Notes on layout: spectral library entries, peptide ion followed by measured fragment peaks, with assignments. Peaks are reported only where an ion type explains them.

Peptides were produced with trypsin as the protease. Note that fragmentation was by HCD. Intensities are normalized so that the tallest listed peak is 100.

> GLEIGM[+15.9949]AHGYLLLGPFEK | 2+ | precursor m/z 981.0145
(1548.780, 15) <y14>
(1484.791, 24) <y14-CH4SO>
(1441.750, 16) <b14>
(1384.737, 17) <b13>
(1377.751, 15) <b14-CH4SO>
(1344.736, 20) <y12>
(1320.730, 23) <b13-CH4SO>
(1273.688, 44) <y11>
(1271.646, 19) <b12>
(1207.647, 22) <b12-CH4SO>
(1158.568, 20) <b11>
(1136.636, 54) <y10>
(1094.567, 17) <b11-CH4SO>
(1079.626, 13) <y9>
(1045.469, 14) <b10>
(972.514, 17) <precursor-NH3++>
(949.015, 61) <precursor-CH4SO++>
(882.405, 10) <b9>
(831.442, 12) <y15++>
(825.395, 14) <b8>
(803.466, 27) <y7>
(799.437, 14) <y15-CH4SO++>
(774.901, 14) <y14++>
(743.404, 13) <y14-CH4SO++ iso1>
(742.900, 12) <y14-CH4SO++>
(690.383, 46) <y6>
(637.355, 12) <y11++>
(577.298, 100) <y5>
(559.287, 10) <y5-H2O>
(520.277, 47) <y4>
(431.192, 15) <int(GPFE)>
(374.172, 15) <int(PFE)>
(300.156, 49) <b3>
(276.155, 28) <y2>
(258.145, 20) <y2-H2O>
(245.128, 10) <int(PF)>
(217.134, 17) <int(PF-CO)>
(171.113, 53) <b2>
(155.081, 18) <int(GP)>
(147.113, 40) <y1>
(143.118, 41) <a2>
(136.076, 30) <Y immonium>
(130.086, 22) <y1-NH3>
(129.102, 37) <y1-H2O>
(120.081, 34) <F immonium>
Match confidence: 0.99

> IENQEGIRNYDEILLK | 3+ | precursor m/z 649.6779
(1574.752, 12) <b13>
(1461.661, 14) <b12>
(1332.620, 25) <b11>
(917.467, 64) <y15++>
(908.960, 19) <y15-NH3++>
(908.467, 11) <y15-H2O++>
(852.950, 61) <y14++>
(844.436, 11) <y14-NH3++>
(795.925, 12) <y13++>
(731.907, 14) <y12++>
(666.814, 9) <b11++>
(615.407, 10) <y5>
(486.363, 11) <y4>
(373.281, 29) <y3>
(260.197, 57) <y2>
(243.135, 51) <b2>
(243.107, 8) <int(NQ)>
(215.139, 100) <a2>
(147.113, 81) <y1>
(136.076, 31) <Y immonium>
(130.086, 35) <y1-NH3>
(129.102, 60) <y1-H2O>
Match confidence: 0.99

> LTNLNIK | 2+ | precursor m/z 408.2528
(702.414, 100) <y6>
(685.391, 7) <y6-NH3>
(684.404, 9) <y6-H2O>
(601.366, 82) <y5>
(584.339, 16) <y5-NH3>
(556.309, 13) <b5>
(539.283, 5) <b5-NH3>
(528.316, 4) <a5>
(487.323, 25) <y4>
(455.262, 7) <int(NLNI)>
(443.224, 27) <int(TNLN)>
(374.240, 42) <y3>
(357.213, 16) <y3-NH3>
(342.176, 31) <int(NLN)>
(329.180, 13) <b3>
(311.170, 8) <b3-H2O>
(260.197, 20) <y2>
(228.134, 90) <int(NL)>
(216.098, 26) <int(TN)>
(215.139, 28) <b2>
(200.139, 30) <int(NL-CO)>
(197.128, 7) <b2-H2O>
(187.144, 72) <a2>
(147.113, 53) <y1>
(130.086, 29) <y1-NH3>
(129.102, 54) <y1-H2O>
Match confidence: 0.99